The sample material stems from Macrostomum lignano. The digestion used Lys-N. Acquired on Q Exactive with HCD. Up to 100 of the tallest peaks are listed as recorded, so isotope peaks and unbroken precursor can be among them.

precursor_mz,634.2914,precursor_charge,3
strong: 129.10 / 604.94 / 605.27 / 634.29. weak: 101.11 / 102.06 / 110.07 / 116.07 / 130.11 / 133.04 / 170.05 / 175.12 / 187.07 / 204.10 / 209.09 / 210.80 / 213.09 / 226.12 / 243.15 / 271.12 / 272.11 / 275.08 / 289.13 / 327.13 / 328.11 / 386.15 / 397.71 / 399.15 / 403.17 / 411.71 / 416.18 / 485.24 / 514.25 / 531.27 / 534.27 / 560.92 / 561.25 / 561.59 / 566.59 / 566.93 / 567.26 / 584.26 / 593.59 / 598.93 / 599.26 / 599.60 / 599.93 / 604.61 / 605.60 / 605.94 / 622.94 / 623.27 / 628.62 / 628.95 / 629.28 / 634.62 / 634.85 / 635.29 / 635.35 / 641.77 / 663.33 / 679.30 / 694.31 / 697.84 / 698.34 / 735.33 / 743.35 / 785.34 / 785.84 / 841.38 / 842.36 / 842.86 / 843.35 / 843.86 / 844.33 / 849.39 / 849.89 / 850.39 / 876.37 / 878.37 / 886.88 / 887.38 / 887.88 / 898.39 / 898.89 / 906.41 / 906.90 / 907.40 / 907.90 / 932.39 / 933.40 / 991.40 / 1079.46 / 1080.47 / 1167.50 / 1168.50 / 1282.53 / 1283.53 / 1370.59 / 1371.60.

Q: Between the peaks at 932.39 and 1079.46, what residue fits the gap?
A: Measured gap 147.07 versus residue mass 147.07: a match to phenylalanine (F).

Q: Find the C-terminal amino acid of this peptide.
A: A, that is, alanine.

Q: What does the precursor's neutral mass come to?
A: The expression (m/z − 1.00728) × 3 evaluates to 1899.852 Da.

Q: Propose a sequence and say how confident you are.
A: KC[+57.0215]NKPGHFAREC[+57.0215]PDNA - 0.99

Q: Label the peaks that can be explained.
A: 634.29 [precursor+++] | 110.07 [imm. H] | 849.89 [b14++ 13C] | 849.39 [b14++] | 411.71 [b7++] | 187.07 [y2-NH3+] | 1079.46 [y9+] | 133.04 [imm. C(cam)] | 628.62 [precursor-NH3+++] | 204.10 [y2+] | 628.95 [precursor-NH3+++ 13C] | 634.62 [precursor+++ 13C] | 416.18 [y4+] | 1370.59 [y12+] | 886.88 [y15++] | 272.11 [b2-NH3+] | 289.13 [b2+] | 932.39 [y8+] | 887.38 [y15++ 13C] | 531.27 [b4+] | 743.35 [b12++] | 386.15 [b3-NH3+] | 850.39 [b14++ 13C2] | 878.37 [y15-NH3++] | 1371.60 [y12+ 13C] | 844.33 [y7-NH3+] | 906.41 [b15++] | 663.33 [b11++] | 1080.47 [y9+ 13C] | 485.24 [b8++] | 101.11 [a1+] | 327.13 [int PDN] | 887.88 [y15++ 13C2] | 399.15 [y4-NH3+] | 102.06 [imm. E] | 629.28 [precursor-NH3+++ 13C2] | 514.25 [b4-NH3+] | 933.40 [y8+ 13C] | 271.12 [b2-H2O+]

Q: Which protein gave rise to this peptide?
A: Cellular nucleic acid-binding protein (A0A1I8I8S1), residues 233 to 248; it is shared, with other genes numbering 1.

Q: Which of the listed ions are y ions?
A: y2, y4, y8, y9, y12 and y15.

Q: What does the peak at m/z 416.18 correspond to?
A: Identity of m/z 416.18: y4+ - the last 4 residues (PDNA), charge 1+.

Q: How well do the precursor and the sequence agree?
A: Computed m/z 634.2896, giving +2.9 ppm error.